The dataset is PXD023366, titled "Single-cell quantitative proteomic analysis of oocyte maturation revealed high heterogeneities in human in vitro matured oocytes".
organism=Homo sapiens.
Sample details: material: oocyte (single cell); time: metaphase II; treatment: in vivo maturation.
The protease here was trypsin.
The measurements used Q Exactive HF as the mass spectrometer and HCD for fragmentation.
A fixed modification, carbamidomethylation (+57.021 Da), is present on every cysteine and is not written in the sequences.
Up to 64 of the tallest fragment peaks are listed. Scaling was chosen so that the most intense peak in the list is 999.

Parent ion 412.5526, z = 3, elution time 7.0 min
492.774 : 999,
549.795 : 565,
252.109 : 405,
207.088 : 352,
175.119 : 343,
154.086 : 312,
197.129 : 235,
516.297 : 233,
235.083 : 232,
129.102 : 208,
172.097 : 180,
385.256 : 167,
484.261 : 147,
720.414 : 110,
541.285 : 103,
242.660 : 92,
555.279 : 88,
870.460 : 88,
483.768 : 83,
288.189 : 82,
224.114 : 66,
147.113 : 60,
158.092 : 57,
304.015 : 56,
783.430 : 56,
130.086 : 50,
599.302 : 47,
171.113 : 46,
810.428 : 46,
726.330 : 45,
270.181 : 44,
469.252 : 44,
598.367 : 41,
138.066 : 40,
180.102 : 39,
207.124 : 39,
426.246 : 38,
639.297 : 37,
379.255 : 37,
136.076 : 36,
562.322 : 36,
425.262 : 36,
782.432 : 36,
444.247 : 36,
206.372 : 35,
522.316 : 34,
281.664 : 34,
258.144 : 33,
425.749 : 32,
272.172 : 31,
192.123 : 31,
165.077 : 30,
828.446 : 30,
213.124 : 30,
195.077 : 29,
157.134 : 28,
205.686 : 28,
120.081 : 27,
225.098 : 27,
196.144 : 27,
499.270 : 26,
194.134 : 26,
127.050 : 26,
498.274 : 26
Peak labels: {"158.092": "y1-17", "175.119": "y1", "224.114": "a2", "235.083": "b2-17", "252.109": "b2", "444.247": "y7^2+", "469.252": "PSQR internal", "483.768": "y8-18^2+", "484.261": "y8-17^2+", "492.774": "y8^2+", "499.270": "y4-17", "516.297": "y4", "541.285": "y9-17^2+", "549.795": "y9^2+", "783.430": "y6-17", "870.460": "y7-17"}
Proposed sequence: HNPSQRPMLR - near certain, 99%
Mods: none; Theoretical neutral mass: 1234.6353 Da; Share of listed intensity explained: 52%; Cleavages seen: 5 of 9; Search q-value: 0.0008; Residues whose order the peaks leave open: S4-R6, P7-L9